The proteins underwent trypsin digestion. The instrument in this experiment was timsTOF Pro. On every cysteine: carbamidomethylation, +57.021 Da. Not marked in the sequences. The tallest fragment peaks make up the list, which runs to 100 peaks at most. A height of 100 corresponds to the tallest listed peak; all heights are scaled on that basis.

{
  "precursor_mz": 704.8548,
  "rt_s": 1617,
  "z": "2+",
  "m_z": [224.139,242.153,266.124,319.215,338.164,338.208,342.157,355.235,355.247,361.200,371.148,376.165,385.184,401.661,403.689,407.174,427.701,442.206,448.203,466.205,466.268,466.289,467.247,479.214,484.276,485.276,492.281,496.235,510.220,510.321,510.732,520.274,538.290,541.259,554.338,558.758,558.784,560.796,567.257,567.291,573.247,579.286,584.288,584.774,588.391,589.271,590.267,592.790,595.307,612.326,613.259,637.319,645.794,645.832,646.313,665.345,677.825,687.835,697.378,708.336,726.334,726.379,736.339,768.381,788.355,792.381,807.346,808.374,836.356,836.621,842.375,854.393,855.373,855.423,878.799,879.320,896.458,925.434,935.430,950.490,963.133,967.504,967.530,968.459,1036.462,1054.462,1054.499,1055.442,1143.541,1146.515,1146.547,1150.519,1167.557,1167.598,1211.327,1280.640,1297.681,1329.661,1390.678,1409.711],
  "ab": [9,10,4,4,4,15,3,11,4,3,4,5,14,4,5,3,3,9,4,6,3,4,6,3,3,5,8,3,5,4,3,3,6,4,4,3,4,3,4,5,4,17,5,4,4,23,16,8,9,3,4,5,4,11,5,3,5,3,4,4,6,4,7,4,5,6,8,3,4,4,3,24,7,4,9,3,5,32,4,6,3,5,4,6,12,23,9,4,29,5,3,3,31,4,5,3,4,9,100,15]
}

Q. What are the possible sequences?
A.
1. QLLEAGAHFGHQT: firm

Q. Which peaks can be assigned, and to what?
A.
b2-H2O 224.139
b2 242.153
internal GAH 266.124
b3-NH3 338.208
internal HFG 342.157
b3 355.235
y3 385.184
y8 2+ 427.701
y4 442.206
b4-H2O 466.268
b4-NH3 467.247
internal HFGH 479.214
b4 484.276
b5-NH3 538.290
y11 2+ 584.288
y5 589.271
b6-NH3 595.307
b6 612.326
y6 726.334
y8 854.393
y9 925.434
b9-NH3 950.490
b9 967.504
y10-H2O 1036.462
y10 1054.462
y11-NH3 1150.519
y11 1167.557
y12 1280.640

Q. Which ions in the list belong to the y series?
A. y3, y4, y5, y6, y8, y9, y10, y11 and y12.

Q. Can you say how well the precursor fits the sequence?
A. Theoretical m/z 704.8520; mass error +3.9 ppm.